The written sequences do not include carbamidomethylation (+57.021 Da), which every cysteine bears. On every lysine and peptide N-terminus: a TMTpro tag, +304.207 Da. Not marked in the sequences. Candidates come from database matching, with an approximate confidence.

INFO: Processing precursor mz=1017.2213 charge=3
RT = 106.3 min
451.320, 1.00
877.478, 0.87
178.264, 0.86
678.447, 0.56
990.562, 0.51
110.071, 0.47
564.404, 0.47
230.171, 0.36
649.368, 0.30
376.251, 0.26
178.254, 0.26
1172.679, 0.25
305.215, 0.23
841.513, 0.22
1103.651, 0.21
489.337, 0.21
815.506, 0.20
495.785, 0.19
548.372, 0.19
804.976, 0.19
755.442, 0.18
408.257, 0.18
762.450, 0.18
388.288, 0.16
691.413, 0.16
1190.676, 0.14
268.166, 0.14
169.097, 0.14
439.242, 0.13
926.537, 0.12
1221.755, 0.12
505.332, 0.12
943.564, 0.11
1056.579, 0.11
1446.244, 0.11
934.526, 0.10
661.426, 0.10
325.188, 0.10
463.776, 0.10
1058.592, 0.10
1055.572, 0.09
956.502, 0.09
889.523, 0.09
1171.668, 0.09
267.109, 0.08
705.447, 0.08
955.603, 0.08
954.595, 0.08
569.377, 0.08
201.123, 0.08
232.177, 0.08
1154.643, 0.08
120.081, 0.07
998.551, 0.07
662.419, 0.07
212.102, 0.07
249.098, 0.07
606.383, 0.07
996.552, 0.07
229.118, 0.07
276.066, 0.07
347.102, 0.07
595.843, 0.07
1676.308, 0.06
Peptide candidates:
1. ALCLDLLSLSAACDALDQHNLK (almost certain, 99%)
Modifications: only the fixed ones | Calculated monoisotopic mass: 3048.6233 Da | Precursor mass error: +6.1 ppm | Share of listed intensity explained: 55% | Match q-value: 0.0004 | Protein match: Dystrophin (Dmd, P11531) | Position in protein: 3111-3132 | Protein's organism: Mus musculus | Measured neutral mass: 3048.642 Da | Order not shown by the fragments: L9-A15
Annotated peaks:
m/z 451.320: y1
m/z 564.404: y2
m/z 678.447: y3
m/z 815.506: y4
m/z 408.257: y4²⁺
m/z 943.564: y5
m/z 1058.592: y6
m/z 1171.668: y7
m/z 376.251: b1
m/z 489.337: b2
m/z 649.368: b3
m/z 762.450: b4
m/z 877.478: b5
m/z 990.562: b6
m/z 1103.651: b7
m/z 1190.676: b8
m/z 661.426: y3-NH3
m/z 926.537: y5-NH3
m/z 463.776: y5-NH3²⁺
m/z 1154.643: y7-NH3
m/z 201.123: internal LS
m/z 229.118: internal LD
m/z 276.066: internal CD
m/z 347.102: internal ACD
m/z 110.071: immonium H
m/z 305.215: whole tag

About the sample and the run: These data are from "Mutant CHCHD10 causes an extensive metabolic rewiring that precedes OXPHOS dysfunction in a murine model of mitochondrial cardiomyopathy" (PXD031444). The sample was sourced from Mus musculus. Experimental condition: material: heart. Peptides were generated by digestion with trypsin. Instrument: Orbitrap Fusion Lumos, HCD.